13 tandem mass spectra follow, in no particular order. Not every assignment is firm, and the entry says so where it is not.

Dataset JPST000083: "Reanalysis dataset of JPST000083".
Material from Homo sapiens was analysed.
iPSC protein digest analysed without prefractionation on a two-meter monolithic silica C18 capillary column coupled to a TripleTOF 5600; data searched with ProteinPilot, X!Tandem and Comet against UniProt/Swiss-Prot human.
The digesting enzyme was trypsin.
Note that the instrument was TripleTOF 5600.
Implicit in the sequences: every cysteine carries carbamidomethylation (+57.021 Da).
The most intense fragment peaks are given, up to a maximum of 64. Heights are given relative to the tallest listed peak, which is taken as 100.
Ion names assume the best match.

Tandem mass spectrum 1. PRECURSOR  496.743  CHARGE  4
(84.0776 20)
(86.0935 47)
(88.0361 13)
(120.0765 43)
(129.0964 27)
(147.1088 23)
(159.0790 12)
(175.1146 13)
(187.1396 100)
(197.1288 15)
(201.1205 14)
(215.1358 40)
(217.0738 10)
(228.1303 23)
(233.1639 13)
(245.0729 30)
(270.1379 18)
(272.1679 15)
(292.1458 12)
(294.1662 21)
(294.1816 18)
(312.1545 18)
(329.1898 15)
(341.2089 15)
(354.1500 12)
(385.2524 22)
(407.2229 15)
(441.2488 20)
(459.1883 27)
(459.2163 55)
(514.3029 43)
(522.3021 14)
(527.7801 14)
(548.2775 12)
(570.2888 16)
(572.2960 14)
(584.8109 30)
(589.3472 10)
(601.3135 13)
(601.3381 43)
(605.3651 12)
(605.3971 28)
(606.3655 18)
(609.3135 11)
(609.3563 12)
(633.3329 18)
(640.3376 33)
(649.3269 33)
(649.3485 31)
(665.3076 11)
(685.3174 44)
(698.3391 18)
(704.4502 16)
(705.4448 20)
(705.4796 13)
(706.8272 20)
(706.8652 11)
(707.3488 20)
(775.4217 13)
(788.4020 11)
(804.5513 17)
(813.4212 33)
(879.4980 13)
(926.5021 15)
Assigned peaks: y2 (294.1816), y3 (441.2488), y4 (570.2888), y5 (685.3174), y6 (813.4212), y7 (926.5021), y8++ (527.7801), y9++ (584.8109), y10++ (649.3269), y11++ (706.8272), b2 (215.1358), b4 (459.2163), b5 (572.2960), b2-H2O (197.1288), immonium L/I (86.0935)
Sequences that fit:
1. TIEDLDENQLKDEFFK (very high, 99%)
Modifications: none | Elemental formula: C88H134N20O32 | Neutral mass: 1982.943 Da

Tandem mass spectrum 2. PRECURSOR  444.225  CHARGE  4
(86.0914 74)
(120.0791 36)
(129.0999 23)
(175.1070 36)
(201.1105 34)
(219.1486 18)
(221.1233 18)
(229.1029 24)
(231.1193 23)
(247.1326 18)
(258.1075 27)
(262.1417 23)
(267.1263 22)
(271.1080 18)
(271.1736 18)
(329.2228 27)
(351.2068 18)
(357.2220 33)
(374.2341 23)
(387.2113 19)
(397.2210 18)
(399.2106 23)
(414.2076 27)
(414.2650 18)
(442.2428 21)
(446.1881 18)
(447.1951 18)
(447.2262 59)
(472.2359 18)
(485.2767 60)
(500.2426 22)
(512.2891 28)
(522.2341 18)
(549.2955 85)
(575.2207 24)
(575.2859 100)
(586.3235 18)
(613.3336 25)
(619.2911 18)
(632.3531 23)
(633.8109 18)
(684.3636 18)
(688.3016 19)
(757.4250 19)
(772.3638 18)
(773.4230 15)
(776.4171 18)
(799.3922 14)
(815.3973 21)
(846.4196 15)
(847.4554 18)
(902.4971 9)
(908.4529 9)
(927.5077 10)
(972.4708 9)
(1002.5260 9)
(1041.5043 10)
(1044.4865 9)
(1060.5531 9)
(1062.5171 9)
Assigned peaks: y4 (447.2262), y5 (575.2859), y7 (773.4230), y7++ (387.2113), b4 (446.1881), b5 (575.2207), b6 (688.3016)
Sequences that fit:
1. TSQEELLAEVVQGQSR (high, 90%)
Modifications: none | Elemental formula: C73H124N22O29 | Neutral mass: 1772.871 Da

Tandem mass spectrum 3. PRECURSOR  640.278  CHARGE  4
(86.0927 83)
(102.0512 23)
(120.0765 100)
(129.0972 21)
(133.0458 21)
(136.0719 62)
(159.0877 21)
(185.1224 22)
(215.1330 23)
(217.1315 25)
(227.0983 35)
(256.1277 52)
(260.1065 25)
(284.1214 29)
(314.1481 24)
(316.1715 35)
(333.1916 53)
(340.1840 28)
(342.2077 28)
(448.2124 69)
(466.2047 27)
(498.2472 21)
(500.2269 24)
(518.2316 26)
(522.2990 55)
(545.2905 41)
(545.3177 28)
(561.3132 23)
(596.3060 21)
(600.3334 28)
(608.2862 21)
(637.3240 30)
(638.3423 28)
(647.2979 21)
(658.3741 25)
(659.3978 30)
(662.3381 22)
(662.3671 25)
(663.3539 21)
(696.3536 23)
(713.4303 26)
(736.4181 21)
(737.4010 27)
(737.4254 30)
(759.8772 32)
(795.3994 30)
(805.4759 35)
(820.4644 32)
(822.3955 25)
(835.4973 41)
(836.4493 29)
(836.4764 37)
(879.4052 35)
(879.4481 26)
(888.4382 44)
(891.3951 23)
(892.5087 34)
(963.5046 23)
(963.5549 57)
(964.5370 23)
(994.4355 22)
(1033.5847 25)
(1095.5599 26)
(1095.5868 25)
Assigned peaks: y2 (333.1916), y3 (448.2124), y4 (561.3132), y5 (662.3381), y6 (822.3955), y7 (879.4052), y8 (994.4355), b3 (284.1214), b5 (518.2316), y2-NH3 (316.1715), a3 (256.1277)
Sequences that fit:
1. ADPFSFEGPEIVDCDGCTIDWK (high, 90%)
Modifications: only the fixed ones | Elemental formula: C112H160N26O39S2 | Neutral mass: 2557.083 Da

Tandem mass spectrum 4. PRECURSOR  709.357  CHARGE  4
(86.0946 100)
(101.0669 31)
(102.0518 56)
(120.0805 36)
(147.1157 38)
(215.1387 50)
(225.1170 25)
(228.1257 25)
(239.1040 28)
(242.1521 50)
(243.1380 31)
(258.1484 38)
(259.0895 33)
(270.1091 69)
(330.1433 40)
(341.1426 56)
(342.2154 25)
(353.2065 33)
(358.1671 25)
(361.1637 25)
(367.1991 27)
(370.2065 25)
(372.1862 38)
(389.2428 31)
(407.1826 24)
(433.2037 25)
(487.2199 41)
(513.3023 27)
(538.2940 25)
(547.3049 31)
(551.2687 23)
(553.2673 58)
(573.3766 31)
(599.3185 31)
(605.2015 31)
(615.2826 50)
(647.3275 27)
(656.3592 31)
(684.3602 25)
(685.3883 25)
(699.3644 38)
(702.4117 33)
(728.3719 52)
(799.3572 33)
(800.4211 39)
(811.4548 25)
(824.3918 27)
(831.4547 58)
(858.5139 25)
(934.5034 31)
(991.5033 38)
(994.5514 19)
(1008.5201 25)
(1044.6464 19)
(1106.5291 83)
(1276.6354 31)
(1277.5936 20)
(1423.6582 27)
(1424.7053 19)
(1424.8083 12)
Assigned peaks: y1 (147.1157), y3 (389.2428), y5 (573.3766), y6 (702.4117), y7 (831.4547), y8 (991.5033), y9 (1106.5291), y11 (1276.6354), b5 (487.2199), b6 (615.2826), b7 (728.3719), y2-H2O (258.1484), y6-NH3 (685.3883), b3-H2O (270.1091), b4-H2O (341.1426), immonium L/I (86.0946), immonium F (120.0805)
Sequences that fit:
1. [+42.0106]-SASAQQLAEELQIFGLDCEEALIEK (high, 90%)
Modifications: acetylation on the N-terminus | Elemental formula: C122H196N30O45S | Neutral mass: 2833.399 Da

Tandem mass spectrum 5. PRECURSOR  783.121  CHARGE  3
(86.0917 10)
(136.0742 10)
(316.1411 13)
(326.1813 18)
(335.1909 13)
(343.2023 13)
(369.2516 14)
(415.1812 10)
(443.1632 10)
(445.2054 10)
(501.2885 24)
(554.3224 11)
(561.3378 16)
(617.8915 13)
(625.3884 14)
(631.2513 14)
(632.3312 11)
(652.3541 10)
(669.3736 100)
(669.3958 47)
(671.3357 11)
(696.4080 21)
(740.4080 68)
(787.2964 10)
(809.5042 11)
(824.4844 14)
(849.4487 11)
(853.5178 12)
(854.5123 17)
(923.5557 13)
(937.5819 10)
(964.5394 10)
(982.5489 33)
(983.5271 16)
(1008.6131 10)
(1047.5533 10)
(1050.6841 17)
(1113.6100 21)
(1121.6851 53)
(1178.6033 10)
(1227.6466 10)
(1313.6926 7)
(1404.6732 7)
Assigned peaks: y3 (343.2023), y5 (501.2885), y7 (669.3736), y7++ (335.1909), y8 (740.4080), y10 (982.5489), b4 (369.2516), b6 (554.3224), b8 (696.4080), b9 (809.5042), b12 (1121.6851), y3-NH3 (326.1813), y7-NH3 (652.3541), y10-H2O (964.5394)
Sequences that fit:
1. ALLAGQAALLQALMELAPASAPAR (high, 90%)
Modifications: none | Elemental formula: C104H179N29O30S | Neutral mass: 2346.341 Da

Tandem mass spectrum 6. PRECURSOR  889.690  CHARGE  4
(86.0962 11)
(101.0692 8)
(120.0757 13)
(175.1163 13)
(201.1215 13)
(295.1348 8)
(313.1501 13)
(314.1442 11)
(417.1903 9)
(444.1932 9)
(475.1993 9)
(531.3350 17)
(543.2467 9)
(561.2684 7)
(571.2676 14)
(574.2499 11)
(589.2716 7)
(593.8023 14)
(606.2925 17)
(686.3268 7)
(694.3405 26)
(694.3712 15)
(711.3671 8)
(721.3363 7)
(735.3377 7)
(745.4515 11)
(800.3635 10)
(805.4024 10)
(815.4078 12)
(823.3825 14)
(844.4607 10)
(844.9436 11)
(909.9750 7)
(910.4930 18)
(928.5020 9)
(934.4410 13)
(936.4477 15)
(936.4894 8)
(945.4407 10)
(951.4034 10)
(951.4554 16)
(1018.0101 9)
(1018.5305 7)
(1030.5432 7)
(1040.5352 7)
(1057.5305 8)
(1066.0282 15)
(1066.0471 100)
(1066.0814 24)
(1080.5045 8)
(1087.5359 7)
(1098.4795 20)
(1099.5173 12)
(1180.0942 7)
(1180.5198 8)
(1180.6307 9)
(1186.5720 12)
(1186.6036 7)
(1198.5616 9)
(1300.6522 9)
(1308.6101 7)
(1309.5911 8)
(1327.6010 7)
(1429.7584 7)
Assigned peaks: y1 (175.1163), y4 (531.3350), y17++ (1066.0282), y19++ (1180.0942), b6 (606.2925), b7 (735.3377), b9 (951.4034), b10 (1098.4795), y17-NH3++ (1057.5305), b6-NH3 (589.2716), b11-NH3 (1180.5198), immonium L/I (86.0962)
Sequences that fit:
1. FSGTNVETDFVEVPSQMLENWVWDVDSLRR (high, 90%)
Modifications: none | Elemental formula: C158H235N41O51S | Neutral mass: 3554.731 Da

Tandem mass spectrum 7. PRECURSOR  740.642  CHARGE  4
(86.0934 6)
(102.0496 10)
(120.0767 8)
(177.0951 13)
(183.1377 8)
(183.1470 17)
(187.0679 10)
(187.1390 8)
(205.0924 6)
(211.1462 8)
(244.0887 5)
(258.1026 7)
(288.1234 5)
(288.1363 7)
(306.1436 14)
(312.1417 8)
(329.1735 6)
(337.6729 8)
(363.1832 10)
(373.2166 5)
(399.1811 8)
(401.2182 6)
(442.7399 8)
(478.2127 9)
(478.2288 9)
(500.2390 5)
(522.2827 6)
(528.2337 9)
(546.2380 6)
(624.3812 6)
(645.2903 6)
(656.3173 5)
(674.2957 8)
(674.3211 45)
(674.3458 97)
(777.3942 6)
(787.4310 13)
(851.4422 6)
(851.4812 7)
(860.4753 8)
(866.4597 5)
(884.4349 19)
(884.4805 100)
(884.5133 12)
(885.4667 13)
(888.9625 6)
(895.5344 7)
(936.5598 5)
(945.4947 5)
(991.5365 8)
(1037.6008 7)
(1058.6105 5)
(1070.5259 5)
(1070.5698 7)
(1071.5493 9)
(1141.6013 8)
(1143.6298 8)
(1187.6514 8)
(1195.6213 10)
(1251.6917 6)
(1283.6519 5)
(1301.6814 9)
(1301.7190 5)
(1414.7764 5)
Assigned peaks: y3 (363.1832), y4 (478.2127), y6 (674.3458), y6++ (337.6729), y7 (787.4310), y8 (884.4805), y8++ (442.7399), y10 (1070.5259), y25+++ (885.4667), b3 (306.1436), b10 (1195.6213), b18++ (945.4947), b22++ (1143.6298), y6-H2O (656.3173), y8-H2O (866.4597), b3-H2O (288.1363), b4-H2O (401.2182), b6-NH3 (645.2903), b16-H2O++ (851.4422), internal PL (211.1462), internal PVDSE (528.2337)
Sequences that fit:
1. GFTINEYTIRPLGVTGVAGEPLPVDSEK (high, 90%)
Modifications: none | Elemental formula: C133H211N33O43 | Neutral mass: 2958.539 Da

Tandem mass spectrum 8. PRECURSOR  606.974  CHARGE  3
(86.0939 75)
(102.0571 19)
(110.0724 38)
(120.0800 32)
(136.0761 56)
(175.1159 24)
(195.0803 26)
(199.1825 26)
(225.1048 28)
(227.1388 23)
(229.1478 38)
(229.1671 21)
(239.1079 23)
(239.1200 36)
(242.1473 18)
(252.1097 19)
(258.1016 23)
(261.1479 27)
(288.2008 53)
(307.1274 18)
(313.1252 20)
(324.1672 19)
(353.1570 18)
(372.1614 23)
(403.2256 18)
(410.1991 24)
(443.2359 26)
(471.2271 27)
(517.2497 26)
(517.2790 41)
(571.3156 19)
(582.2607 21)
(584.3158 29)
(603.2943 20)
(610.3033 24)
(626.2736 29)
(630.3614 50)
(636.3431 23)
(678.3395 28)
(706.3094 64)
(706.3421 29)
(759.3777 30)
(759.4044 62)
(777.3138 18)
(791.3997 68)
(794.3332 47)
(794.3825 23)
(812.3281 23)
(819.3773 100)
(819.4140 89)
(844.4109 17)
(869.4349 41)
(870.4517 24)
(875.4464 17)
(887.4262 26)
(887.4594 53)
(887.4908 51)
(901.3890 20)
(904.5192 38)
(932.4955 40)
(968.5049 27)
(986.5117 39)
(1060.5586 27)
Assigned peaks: y1 (175.1159), y2 (288.2008), y3 (403.2256), y4 (517.2790), y5 (630.3614), y6 (759.4044), y7 (887.4594), b6 (706.3094), b7 (819.4140), b7++ (410.1991), b8 (932.4955), b9 (1060.5586), y7-H2O (869.4349), immonium L/I (86.0939), immonium F (120.0800)
Sequences that fit:
1. FRDTEGLIQEINDLR (high, 90%)
Modifications: none | Elemental formula: C78H127N23O27 | Neutral mass: 1817.900 Da

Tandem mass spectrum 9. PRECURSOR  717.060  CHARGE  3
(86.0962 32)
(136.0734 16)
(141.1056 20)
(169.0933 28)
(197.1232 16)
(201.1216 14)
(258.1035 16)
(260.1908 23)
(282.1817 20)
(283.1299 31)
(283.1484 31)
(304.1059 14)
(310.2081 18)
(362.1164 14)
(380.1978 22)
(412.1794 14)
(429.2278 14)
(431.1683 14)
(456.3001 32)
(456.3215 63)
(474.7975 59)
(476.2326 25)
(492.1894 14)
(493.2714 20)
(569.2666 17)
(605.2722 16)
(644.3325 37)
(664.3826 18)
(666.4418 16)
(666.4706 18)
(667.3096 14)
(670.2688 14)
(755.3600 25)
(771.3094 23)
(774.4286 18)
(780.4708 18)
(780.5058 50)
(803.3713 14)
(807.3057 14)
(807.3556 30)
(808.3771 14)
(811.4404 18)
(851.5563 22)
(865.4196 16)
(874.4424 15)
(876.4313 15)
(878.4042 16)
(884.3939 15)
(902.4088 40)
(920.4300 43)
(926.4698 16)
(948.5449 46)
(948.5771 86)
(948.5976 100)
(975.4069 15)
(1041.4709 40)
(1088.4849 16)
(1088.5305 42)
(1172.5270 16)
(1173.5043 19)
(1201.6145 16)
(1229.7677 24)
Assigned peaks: y4 (456.3215), y6 (666.4418), y7 (780.5058), y8 (851.5563), y9 (948.5976), y9++ (474.7975), y12 (1229.7677), b5 (492.1894), b6 (605.2722), b8 (807.3556), b9 (920.4300), b11 (1088.5305), b12 (1201.6145), b3-H2O (258.1035), b9-H2O (902.4088), internal IPA (282.1817), internal PANP (380.1978), immonium L/I (86.0962)
Sequences that fit:
1. TSSTDLSDIPALPANPIPVIK (high, 90%)
Modifications: none | Elemental formula: C96H161N23O32 | Neutral mass: 2148.158 Da

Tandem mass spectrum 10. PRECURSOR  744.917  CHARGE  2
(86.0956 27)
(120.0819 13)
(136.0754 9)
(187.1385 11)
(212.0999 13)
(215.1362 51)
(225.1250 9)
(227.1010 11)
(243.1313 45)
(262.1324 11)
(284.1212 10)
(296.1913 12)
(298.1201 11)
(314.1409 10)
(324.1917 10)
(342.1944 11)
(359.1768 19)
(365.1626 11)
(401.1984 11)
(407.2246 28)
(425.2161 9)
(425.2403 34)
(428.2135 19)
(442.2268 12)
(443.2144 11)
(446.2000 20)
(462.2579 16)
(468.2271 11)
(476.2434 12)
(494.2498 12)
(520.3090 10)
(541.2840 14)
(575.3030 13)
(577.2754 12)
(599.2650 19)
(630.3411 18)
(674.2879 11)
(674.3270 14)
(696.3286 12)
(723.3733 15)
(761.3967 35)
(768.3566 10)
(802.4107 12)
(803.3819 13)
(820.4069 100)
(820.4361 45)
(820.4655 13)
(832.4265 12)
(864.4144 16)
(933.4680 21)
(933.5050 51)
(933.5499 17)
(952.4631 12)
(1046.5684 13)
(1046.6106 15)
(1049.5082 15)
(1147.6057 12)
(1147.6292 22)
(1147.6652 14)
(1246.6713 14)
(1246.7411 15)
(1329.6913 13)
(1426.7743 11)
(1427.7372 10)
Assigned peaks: y4 (462.2579), y6 (723.3733), y7 (820.4069), y8 (933.5050), y9 (1046.5684), y10 (1147.6292), b2 (243.1313), b3 (342.1944), y7-H2O (802.4107), y7-NH3 (803.3819), b2-H2O (225.1250), b3-H2O (324.1917), b4-H2O (425.2403), a2 (215.1362), internal PNFS (446.2000), immonium L/I (86.0956), immonium F (120.0819)
Sequences that fit:
1. ELVTIIPNFSLDK (very high, 99%)
Modifications: none | Elemental formula: C69H113N15O21 | Neutral mass: 1487.819 Da

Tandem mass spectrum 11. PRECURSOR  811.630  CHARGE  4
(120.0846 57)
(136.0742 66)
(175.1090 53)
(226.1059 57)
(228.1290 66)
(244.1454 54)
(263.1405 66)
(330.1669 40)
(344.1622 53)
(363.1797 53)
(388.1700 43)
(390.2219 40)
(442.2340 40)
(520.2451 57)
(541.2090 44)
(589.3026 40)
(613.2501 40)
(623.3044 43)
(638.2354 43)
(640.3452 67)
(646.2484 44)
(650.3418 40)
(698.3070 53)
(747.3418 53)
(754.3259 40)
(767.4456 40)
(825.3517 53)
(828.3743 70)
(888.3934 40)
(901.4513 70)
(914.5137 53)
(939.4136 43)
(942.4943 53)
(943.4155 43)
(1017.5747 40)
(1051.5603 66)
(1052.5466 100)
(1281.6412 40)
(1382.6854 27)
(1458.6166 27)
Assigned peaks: y7 (767.4456), y8 (914.5137), y9 (1051.5603), y11 (1281.6412), y12 (1382.6854), y16++ (901.4513), b3 (388.1700), b5 (646.2484), immonium Y (136.0742)
Sequences that fit:
1. CNLEEISNYYGVSGFQTTEHFLTAVAHR (low, 60%)
Neutral mass: 3242.491 Da

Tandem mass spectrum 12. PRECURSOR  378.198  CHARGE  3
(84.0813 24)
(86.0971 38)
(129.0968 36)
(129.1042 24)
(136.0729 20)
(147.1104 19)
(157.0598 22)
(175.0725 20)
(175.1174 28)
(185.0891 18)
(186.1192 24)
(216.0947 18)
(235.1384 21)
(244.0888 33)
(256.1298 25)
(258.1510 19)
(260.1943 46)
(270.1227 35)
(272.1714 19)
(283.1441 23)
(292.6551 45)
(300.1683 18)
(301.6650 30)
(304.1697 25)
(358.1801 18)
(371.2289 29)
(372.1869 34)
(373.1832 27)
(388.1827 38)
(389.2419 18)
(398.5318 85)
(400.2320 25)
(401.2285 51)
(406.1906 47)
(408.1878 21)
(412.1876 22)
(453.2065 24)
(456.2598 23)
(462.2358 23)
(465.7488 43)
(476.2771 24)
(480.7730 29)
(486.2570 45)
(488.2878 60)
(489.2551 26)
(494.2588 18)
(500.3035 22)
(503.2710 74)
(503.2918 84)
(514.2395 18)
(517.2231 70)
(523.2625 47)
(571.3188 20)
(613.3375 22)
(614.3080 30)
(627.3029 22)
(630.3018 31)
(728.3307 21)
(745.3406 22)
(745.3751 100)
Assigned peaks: y1 (147.1104), y2 (260.1943), y3 (389.2419), y4 (503.2918), y8++ (480.7730), b4 (388.1827), b5 (517.2231), b6 (630.3018), y3-H2O (371.2289), y3-H2O++ (186.1192), y4-NH3 (486.2570), y5-NH3++ (300.1683), b3-H2O (283.1441), immonium K-NH3 (84.0813), immonium L/I (86.0971)
Sequences that fit:
1. GDKSELNEIK (very high, 99%)
Modifications: none | Elemental formula: C47H81N13O19 | Neutral mass: 1131.572 Da

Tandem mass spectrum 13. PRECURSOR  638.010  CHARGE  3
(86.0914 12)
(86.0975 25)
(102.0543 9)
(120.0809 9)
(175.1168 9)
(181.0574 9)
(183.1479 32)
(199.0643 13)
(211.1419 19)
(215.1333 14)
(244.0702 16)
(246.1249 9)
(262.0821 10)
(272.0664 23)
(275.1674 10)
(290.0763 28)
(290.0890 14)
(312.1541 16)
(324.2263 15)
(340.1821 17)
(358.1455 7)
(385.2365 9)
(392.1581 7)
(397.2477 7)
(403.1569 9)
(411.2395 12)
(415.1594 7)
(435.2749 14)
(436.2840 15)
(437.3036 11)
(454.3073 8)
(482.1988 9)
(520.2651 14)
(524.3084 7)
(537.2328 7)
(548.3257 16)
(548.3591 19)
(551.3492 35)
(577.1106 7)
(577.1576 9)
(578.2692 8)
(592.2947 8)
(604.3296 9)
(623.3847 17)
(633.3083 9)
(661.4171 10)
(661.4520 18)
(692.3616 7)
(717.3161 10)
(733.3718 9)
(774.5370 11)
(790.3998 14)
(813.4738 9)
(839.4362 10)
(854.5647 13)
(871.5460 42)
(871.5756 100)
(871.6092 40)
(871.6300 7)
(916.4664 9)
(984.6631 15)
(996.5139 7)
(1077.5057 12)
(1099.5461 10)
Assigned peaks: y3 (275.1674), y6 (604.3296), y7 (733.3718), y8 (790.3998), y11 (1077.5057), b6 (623.3847), immonium L/I (86.0975), immonium E (102.0543)
Sequences that fit:
1. VLPLEALVTDAGEVTEAGK (high, 90%)
Modifications: none | Elemental formula: C84H142N20O30 | Neutral mass: 1911.008 Da